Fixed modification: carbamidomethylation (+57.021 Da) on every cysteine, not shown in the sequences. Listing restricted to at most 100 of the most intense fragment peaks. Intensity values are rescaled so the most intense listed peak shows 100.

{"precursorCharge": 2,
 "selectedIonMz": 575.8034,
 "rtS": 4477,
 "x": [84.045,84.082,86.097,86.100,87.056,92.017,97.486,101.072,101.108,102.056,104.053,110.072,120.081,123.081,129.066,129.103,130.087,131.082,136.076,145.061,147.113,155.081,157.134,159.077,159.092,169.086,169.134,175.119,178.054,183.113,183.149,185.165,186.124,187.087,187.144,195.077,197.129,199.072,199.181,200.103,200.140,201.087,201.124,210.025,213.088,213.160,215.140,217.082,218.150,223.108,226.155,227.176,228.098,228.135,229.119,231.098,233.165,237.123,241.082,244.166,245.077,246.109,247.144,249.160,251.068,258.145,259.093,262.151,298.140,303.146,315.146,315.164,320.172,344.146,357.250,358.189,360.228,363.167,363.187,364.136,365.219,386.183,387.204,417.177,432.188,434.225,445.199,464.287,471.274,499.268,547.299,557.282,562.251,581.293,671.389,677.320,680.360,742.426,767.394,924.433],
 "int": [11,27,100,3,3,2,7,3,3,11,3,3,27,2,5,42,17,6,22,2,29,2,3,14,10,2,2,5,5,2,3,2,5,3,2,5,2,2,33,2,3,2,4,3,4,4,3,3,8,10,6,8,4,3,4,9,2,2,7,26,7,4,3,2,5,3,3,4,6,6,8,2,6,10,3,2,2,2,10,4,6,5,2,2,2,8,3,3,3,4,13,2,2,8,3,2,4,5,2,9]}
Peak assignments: y1 +K 147.113; y3 +SE 363.187; y4 +A 434.225; y5 +F 581.293; y6 +V 680.360; y8 +DE 924.433; b2 +LL 227.176; y1-H2O 129.103; y1-NH3 130.087; y2-H2O 258.145; a2 199.181; int DEV 344.146; immonium E-H2O 84.045; immonium K-NH3 84.082; immonium L/I 86.097; immonium K 101.108; immonium E 102.056; immonium F 120.081
Proposed peptide: LLDEVFASEK
Reliability: 0.98
PTMs: none
Elemental formula: C52H83N11O18
Monoisotopic mass: 1149.5918 Da
Backbone bonds with an ion: 6 of 9
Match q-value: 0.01
Order not fixed by the main ion series: D3-E4, S8-E9

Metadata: For digestion, trypsin was used. Instrument = Q Exactive; fragmentation = HCD.